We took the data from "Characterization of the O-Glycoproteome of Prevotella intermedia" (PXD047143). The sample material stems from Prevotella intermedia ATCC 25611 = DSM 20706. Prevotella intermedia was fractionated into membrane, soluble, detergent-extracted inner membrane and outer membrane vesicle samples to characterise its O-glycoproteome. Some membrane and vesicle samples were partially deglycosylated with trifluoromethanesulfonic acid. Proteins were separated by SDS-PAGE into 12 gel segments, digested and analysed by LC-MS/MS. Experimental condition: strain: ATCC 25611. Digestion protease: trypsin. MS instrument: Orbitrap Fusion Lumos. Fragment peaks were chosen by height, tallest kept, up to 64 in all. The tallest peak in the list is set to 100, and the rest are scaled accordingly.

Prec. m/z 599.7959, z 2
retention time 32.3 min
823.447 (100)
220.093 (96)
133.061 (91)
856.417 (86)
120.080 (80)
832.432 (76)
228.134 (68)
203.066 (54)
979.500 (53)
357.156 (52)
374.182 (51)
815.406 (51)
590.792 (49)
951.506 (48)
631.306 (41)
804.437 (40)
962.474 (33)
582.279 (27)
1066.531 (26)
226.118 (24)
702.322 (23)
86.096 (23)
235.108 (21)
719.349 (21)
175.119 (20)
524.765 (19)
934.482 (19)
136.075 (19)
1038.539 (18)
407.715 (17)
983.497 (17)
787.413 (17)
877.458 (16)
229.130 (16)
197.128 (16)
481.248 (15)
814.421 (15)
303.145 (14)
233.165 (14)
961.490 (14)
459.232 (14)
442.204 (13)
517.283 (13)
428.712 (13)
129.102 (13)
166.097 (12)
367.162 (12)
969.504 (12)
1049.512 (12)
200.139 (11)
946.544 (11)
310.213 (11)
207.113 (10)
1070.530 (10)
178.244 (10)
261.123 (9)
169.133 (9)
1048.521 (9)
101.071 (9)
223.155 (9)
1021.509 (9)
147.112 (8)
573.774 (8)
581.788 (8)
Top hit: QSSRPYLFSN - 0.99
Modifications: none | Formula: C53H79N15O17 | Precursor mass error: -0.5 ppm | Intensity explained: 58% | Cleavages seen: 7 of 9 | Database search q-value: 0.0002 | Observed mass: 1197.577 Da | Specificity: one end was not made by the enzyme
Fragment matches:
86.096 → imm L/I
101.071 → a1
120.080 → imm F
133.061 → y1
136.075 → imm Y
203.066 → y2-17
207.113 → int. FS-28
220.093 → y2
235.108 → int. FS
261.123 → int. PY
367.162 → y3
407.715 → b7-18^2
442.204 → b4-17
459.232 → b4
481.248 → b8-18^2
524.765 → b9-18^2
590.792 → precursor-18^2
702.322 → b6-17
719.349 → b6
804.437 → a7
814.421 → b7-18
815.406 → b7-17
832.432 → b7
951.506 → a8
961.490 → b8-18
962.474 → b8-17
979.500 → b8
983.497 → y8
1038.539 → a9
1048.521 → b9-18
1049.512 → b9-17
1066.531 → b9
1070.530 → y9